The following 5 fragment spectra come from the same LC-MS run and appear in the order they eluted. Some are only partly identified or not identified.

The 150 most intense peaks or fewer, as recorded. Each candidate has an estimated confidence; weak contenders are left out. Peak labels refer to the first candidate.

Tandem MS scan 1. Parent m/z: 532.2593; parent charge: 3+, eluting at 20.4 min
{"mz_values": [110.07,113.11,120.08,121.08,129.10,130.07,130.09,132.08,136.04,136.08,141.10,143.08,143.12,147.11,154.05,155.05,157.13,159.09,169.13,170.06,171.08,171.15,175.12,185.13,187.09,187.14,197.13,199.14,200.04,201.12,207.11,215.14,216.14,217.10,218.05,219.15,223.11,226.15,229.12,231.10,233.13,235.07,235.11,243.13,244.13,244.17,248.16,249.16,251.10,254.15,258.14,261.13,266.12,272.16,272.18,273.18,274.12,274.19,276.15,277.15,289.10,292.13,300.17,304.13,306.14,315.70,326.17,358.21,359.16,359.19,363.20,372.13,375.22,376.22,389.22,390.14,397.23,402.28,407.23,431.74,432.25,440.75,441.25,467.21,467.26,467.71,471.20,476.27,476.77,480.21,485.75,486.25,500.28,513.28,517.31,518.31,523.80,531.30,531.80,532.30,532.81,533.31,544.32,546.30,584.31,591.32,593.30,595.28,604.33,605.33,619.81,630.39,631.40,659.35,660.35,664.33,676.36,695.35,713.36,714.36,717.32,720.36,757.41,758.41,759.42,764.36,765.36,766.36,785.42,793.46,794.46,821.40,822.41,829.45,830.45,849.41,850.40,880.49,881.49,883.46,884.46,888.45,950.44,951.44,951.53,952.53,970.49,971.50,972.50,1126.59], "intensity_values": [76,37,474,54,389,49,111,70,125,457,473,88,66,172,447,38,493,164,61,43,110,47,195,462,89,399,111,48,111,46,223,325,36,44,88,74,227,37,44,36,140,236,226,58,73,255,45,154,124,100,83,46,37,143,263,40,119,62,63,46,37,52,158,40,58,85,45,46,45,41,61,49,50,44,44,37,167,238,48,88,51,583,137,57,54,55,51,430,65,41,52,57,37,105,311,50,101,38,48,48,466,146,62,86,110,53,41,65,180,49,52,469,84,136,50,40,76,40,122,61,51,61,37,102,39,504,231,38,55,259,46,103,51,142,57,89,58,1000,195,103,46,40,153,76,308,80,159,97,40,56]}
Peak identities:
mz,ion
147.11,y1 +K
248.16,y2 +T
376.22,y3 +Q
513.28,y4 +H
584.31,y5 +A
713.36,y6 +Q(deam)
883.46,y8 +GL
970.49,y9 +S
485.75,y9^2
1126.59,y11 +GV
235.07,b2 +SM(ox)
129.10,y1-H2O
130.09,y1-NH3
358.21,y3-H2O
359.19,y3-NH3
695.35,y6-H2O
171.08,b2-CH4SO
110.07,imm H
120.08,imm F
121.08,imm F M+1
486.25,y9^2 M+1
714.36,y6 M+1
884.46,y8 M+1
971.50,y9 M+1
972.50,y9 M+2
Candidates, best first: {"SM(ox)FSGVSGLQ(deam)AHQTK": "good"}

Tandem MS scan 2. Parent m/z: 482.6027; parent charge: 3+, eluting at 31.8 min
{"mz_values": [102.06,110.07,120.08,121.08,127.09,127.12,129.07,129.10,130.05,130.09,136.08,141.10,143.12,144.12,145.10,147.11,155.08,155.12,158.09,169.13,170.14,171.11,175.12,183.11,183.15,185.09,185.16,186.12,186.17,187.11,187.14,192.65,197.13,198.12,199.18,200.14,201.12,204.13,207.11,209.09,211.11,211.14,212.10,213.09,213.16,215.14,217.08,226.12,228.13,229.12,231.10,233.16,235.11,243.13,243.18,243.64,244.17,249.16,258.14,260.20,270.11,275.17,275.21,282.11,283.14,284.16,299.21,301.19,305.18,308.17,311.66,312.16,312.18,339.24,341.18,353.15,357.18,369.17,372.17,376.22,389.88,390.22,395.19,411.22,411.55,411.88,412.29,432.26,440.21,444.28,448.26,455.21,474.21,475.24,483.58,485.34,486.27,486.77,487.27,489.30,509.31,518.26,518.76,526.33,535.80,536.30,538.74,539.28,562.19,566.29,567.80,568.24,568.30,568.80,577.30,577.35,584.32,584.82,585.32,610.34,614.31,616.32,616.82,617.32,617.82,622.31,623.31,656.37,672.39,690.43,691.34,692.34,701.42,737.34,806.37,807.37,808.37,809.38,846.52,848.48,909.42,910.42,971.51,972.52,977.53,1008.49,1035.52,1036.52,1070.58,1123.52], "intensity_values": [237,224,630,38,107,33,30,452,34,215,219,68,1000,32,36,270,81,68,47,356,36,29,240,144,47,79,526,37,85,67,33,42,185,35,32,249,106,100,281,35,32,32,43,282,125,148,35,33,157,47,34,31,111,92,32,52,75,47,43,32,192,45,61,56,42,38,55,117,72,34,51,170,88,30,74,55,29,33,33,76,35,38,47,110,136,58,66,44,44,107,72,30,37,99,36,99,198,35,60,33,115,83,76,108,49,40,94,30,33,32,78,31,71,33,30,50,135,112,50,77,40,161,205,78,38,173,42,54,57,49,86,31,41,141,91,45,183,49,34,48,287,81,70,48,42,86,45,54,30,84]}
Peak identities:
mz,ion
147.11,y1 +K
244.17,y2 +P
301.19,y3 +G
448.26,y4 +F
577.30,y5 +E
691.34,y6 +N
806.37,y7 +D
186.12,b2 +KG
299.21,b3 +L
412.29,b4 +I
526.33,b5 +N
129.10,y1-H2O
130.09,y1-NH3
284.16,y3-NH3
141.10,b3-H2O^2
509.31,b5-NH3
102.06,imm E
120.08,imm F
121.08,imm F M+1
692.34,y6 M+1
807.37,y7 M+1
Candidates, best first: {"KGLINIDNEFGPK picked at isotope +1": "firm"}

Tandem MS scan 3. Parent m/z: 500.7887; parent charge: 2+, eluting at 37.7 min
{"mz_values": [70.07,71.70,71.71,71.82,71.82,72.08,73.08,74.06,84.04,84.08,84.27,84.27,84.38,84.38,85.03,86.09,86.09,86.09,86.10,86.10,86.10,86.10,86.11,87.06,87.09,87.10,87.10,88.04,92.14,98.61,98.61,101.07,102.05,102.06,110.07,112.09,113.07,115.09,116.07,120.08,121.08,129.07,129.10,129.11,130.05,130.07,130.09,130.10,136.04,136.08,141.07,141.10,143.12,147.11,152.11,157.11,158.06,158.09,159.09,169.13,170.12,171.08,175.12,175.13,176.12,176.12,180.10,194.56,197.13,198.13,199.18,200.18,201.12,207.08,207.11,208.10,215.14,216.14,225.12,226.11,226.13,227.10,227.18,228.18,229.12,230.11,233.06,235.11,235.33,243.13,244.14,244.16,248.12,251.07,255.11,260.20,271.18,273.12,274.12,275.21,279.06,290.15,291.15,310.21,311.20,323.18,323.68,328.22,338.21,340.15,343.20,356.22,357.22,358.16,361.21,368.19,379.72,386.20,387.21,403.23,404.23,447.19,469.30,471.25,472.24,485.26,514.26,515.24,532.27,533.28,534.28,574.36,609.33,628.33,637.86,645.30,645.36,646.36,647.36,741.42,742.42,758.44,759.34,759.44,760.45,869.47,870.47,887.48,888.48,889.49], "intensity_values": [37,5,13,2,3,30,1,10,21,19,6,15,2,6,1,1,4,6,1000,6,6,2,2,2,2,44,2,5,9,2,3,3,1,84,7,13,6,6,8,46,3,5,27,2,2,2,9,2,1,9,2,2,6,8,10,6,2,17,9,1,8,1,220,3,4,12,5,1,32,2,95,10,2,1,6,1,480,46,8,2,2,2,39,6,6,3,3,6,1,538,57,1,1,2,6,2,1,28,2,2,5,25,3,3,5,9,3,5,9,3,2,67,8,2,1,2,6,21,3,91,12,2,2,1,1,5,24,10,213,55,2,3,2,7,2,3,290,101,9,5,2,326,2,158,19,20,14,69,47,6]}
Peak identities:
mz,ion
175.12,y1 +R
532.27,y4 +DIE
645.36,y5 +L
323.18,y5^2
758.44,y6 +I
379.72,y6^2
887.48,y7 +E
243.13,b2 +IE
356.22,b3 +I
469.30,b4 +L
157.11,y1-H2O
158.09,y1-NH3
514.26,y4-H2O
515.24,y4-NH3
628.33,y5-NH3
741.42,y6-NH3
869.47,y7-H2O
225.12,b2-H2O
338.21,b3-H2O
215.14,a2
328.22,a3
199.18,internal IL-CO
201.12,internal LD-CO
227.18,internal IL
229.12,internal LD
340.15,internal DIE-H2O
358.16,internal DIE
471.25,internal EILD
84.04,imm E-H2O
86.10,imm L/I
88.04,imm D
102.06,imm E
112.09,imm R-NH3
129.11,imm R
176.12,y1 M+1
200.18,internal IL-CO M+1
216.14,a2 M+1
226.13,b2-H2O M+1
228.18,internal IL M+1
244.14,b2 M+1
323.68,y5^2 M+1
357.22,b3 M+1
533.28,y4 M+1
534.28,y4 M+2
646.36,y5 M+1
647.36,y5 M+2
742.42,y6-NH3 M+1
759.44,y6 M+1
760.45,y6 M+2
870.47,y7-H2O M+1
888.48,y7 M+1
889.49,y7 M+2
Candidates, best first: {"IEILDIER": "good"}

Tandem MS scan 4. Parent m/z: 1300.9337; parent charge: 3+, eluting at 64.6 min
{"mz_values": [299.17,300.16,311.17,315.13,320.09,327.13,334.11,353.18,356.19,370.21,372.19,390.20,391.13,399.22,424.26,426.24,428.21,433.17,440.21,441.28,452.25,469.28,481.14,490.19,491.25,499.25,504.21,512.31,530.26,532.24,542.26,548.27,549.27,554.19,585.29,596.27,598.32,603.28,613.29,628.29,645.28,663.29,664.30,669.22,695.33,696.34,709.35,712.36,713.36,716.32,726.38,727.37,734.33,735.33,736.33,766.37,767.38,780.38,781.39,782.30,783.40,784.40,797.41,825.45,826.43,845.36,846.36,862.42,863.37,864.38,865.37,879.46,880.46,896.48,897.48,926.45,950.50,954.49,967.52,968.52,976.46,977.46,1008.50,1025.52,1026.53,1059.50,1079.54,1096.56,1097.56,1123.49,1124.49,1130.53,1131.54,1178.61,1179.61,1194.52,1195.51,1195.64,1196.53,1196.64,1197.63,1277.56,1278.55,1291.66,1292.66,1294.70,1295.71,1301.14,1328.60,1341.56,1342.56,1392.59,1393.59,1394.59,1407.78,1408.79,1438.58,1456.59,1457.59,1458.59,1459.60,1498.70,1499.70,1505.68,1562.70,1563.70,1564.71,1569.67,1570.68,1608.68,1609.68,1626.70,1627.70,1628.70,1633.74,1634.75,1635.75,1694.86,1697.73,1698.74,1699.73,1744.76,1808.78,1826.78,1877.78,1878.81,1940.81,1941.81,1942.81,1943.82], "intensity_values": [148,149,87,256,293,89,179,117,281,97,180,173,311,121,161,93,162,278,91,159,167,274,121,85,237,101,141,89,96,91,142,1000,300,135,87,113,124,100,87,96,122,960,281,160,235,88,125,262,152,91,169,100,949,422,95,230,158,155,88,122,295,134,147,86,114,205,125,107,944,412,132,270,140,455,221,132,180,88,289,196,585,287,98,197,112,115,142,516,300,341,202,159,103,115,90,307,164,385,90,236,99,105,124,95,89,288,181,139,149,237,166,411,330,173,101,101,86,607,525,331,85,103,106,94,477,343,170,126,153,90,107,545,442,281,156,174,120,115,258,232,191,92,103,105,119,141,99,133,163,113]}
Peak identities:
mz,ion
390.20,y3 +ENK
491.25,y4 +T
548.27,y5 +G
663.29,y6 +D
734.33,y7 +A
863.37,y8 +E
976.46,y9 +I
1341.56,y12 +M(diox)AM
1456.59,y13 +D
1569.67,y14 +I
1626.70,y15 +G
1697.73,y16 +A
1940.81,y18 +DQ
356.19,b4
469.28,b5 +I
712.36,b7 +NE
783.40,b8 +A
896.48,b9 +L
967.52,b10 +A
1096.56,b11 +E
1294.70,b13 +VV
1407.78,b14 +I
372.19,y3-H2O
530.26,y5-H2O
645.28,y6-H2O
716.32,y7-H2O
845.36,y8-H2O
1438.58,y13-H2O
1608.68,y15-H2O
1609.68,y15-NH3
1808.78,y17-NH3
452.25,b5-NH3
695.33,b7-NH3
766.37,b8-NH3
879.46,b9-NH3
950.50,b10-NH3
1079.54,b11-NH3
1178.61,b12-NH3
441.28,a5
299.17,internal ANI
300.16,internal AEV
315.13,internal NEA
320.09,internal GM(ox)D
334.11,internal M(ox)DA
370.21,internal QAGI
391.13,internal GM(ox)DA
399.22,internal AEVV
428.21,internal INEA
433.17,internal IGM(ox)D
481.14,internal DM(diox)AM
549.27,y5 M+1
664.30,y6 M+1
696.34,b7-NH3 M+1
713.36,b7 M+1
735.33,y7 M+1
736.33,y7 M+2
767.38,b8-NH3 M+1
784.40,b8 M+1
846.36,y8-H2O M+1
864.38,y8 M+1
865.37,y8 M+2
880.46,b9-NH3 M+1
897.48,b9 M+1
968.52,b10 M+1
977.46,y9 M+1
1097.56,b11 M+1
1295.71,b13 M+1
1342.56,y12 M+1
1408.79,b14 M+1
1457.59,y13 M+1
1458.59,y13 M+2
1459.60,y13 M+3
1570.68,y14 M+1
1627.70,y15 M+1
1628.70,y15 M+2
1698.74,y16 M+1
1699.73,y16 M+2
1941.81,y18 M+1
1942.81,y18 M+2
1943.82,y18 M+3
Candidates, best first: {"AVANINEALAEVVIGM(ox)DAYDQAGIDM(diox)AMIEADGTENK": "tentative", "AVANINEALAEVVIGM(ox)DAYDQAGIDMAM(diox)IEADGTENK": "tentative"}
These differ only in where the modification sits.

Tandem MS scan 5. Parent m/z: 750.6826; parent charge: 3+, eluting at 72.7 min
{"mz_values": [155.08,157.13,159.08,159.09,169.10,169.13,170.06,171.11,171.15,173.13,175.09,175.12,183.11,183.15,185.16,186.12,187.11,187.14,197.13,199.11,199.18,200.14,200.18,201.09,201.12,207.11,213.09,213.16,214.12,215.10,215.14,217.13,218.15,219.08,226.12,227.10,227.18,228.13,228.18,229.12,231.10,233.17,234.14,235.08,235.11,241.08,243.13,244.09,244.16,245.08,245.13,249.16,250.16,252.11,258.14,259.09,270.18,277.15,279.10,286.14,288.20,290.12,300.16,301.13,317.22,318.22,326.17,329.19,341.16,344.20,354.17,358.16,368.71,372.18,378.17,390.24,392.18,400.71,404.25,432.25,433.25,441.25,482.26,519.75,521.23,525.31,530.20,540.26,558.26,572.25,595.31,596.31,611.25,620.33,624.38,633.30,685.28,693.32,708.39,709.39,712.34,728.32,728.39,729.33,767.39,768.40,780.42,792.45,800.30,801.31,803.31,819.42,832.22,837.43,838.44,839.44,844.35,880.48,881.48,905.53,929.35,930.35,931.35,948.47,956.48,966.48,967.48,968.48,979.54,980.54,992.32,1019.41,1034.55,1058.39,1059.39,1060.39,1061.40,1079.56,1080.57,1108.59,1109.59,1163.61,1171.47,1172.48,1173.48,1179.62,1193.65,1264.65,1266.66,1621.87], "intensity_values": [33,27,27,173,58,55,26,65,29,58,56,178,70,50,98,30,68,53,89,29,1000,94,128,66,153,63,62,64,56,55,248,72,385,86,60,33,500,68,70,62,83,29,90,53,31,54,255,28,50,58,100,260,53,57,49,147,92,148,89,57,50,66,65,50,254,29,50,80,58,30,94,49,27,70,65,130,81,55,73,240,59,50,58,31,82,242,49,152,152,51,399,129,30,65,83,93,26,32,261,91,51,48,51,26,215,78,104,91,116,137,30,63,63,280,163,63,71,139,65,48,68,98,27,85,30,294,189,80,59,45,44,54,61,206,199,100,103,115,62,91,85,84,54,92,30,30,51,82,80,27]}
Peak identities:
mz,ion
218.15,y2 +AK
317.22,y3 +V
432.25,y4 +D
595.31,y5 +Y
708.39,y6 +L
837.43,y7 +E
966.48,y8 +E
1079.56,y9 +L
227.18,b2 +LL
390.24,b3 +Y
685.28,b5 +LE(fe)
800.30,b6 +D
929.35,b7 +E
1058.39,b8 +E
1171.47,b9 +L
200.14,y2-H2O
201.12,y2-NH3
819.42,y7-H2O
948.47,y8-H2O
199.18,a2
286.14,internal DVA
354.17,internal EEL-H2O
372.18,internal EEL
378.17,internal YDV
392.18,internal LYD
521.23,internal ELYD
200.18,a2 M+1
228.18,b2 M+1
318.22,y3 M+1
433.25,y4 M+1
596.31,y5 M+1
709.39,y6 M+1
838.44,y7 M+1
839.44,y7 M+2
967.48,y8 M+1
968.48,y8 M+2
1059.39,b8 M+1
1060.39,b8 M+2
1061.40,b8 M+3
1080.57,y9 M+1
Candidates, best first: {"LLYLEDEELLEELYDVAK with an iron(III) ion in place of three protons (+52.911 Da) (unlocalised)": "good"}

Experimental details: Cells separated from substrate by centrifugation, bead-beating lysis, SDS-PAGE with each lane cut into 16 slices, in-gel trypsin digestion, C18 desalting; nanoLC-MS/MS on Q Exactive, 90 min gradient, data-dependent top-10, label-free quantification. Sample conditions: organism: SEM1b microbial consortium (Ruminiclostridium thermocellum, Coprothermobacter proteolyticus, Methanothermobacter thermautotrophicus and others); material: cells from culture; medium: spruce cellulose medium; time: 23 h. Protease used: trypsin. Which instrument and fragmentation? Q Exactive and HCD.